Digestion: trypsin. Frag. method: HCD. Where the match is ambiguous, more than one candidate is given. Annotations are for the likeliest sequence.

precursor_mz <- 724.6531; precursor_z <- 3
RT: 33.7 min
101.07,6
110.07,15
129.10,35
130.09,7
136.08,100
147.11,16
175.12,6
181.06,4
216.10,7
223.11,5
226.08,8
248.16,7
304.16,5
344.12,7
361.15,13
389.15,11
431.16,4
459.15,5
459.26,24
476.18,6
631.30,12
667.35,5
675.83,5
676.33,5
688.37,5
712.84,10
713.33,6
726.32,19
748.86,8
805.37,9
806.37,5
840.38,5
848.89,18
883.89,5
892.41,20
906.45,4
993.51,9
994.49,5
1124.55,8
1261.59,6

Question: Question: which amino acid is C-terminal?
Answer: Lysine (K)

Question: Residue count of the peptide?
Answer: 19 residues in total.

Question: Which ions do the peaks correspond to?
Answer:
ion	m/z
y1 +K	147.11
y2 +T	248.16
y4 +PN	459.26
y9	993.51
y10 +M	1124.55
y11 +H	1261.59
y11 2+	631.30
y12 2+ +Y	712.84
y14 2+ +NA	805.37
y15 2+ +S	848.89
y16 2+ +S	892.41
b2 +(-17.03)-QN	226.08
b3 +Y	389.15
b4 +S	476.18
y1-H2O	129.10
y1-NH3	130.09
y15-NH3 2+	840.38
y16-NH3 2+	883.89
b4-NH3	459.15
a3	361.15
NT internal	216.10
imm(Q)	101.07
imm(H)	110.07
imm(Y)	136.08

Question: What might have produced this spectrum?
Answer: (-17.03)-QNYSSNAYHMSSTMKPNTK (almost certain, 99%)

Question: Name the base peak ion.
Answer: At m/z 136.08 the ion is imm(Y), which denotes the immonium ion of tyrosine.

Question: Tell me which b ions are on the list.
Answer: b2, b3 and b4.

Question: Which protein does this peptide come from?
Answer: Testis-specific gene 10 protein (TSGA10, Q9BZW7), residues 651 to 669.

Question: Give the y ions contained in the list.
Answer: y1, y2, y4, y9, y10, y11, y12, y14, y15 and y16.